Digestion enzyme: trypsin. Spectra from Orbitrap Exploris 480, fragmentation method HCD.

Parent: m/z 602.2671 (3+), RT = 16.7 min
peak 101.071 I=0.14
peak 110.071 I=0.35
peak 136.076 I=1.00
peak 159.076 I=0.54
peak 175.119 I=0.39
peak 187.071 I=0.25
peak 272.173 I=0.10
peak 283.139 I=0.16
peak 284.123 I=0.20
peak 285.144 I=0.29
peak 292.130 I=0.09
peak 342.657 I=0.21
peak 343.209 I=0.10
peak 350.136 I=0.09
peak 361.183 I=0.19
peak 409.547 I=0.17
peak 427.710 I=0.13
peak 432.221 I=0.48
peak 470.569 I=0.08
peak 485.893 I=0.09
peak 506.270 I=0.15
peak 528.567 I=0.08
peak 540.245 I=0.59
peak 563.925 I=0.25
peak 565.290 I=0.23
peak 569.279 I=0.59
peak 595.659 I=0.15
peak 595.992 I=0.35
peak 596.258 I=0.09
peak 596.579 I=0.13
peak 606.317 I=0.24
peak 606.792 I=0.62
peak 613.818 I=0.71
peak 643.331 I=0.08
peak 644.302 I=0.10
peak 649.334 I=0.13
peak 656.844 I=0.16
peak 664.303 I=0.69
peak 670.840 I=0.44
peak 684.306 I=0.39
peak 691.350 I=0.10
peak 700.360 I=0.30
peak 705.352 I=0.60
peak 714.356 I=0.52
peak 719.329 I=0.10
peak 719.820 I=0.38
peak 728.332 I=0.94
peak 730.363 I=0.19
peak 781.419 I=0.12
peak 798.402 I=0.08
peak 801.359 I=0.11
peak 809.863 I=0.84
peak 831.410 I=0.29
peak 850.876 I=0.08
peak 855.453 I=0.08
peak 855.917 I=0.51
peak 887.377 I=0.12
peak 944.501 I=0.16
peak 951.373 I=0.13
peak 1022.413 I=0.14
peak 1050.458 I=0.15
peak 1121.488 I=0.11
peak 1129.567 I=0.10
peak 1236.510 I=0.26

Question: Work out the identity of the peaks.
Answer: 175.119 -> y1 +R; 361.183 -> y3 +AD; 432.221 -> y4 +A; 569.279 -> y5 +H; 285.144 -> y5++; 684.306 -> y6 +D; 342.657 -> y6++; 427.710 -> y8++ +AV; 606.792 -> y11++ +SRD; 664.303 -> y12++ +D; 728.332 -> y13++ +Q; 485.893 -> y13+++; 809.863 -> y14++ +Y; 540.245 -> y14+++; 563.925 -> y15+++ +A; 187.071 -> b2 +DA; 350.136 -> b3 +Y; 951.373 -> b8; 1022.413 -> b9 +A; 1121.488 -> b10 +V; 1236.510 -> b11 +D; 719.329 -> y13-H2O++; 719.820 -> y13-NH3++; 801.359 -> y14-NH3++; 159.076 -> a2; 596.258 -> p-H2O+++; 292.130 -> internal YQ; 101.071 -> Imm-Q; 110.071 -> Imm-H; 136.076 -> Imm-Y

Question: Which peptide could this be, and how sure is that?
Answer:
1. DAYQDSRDAVDHAADR | very high, 99%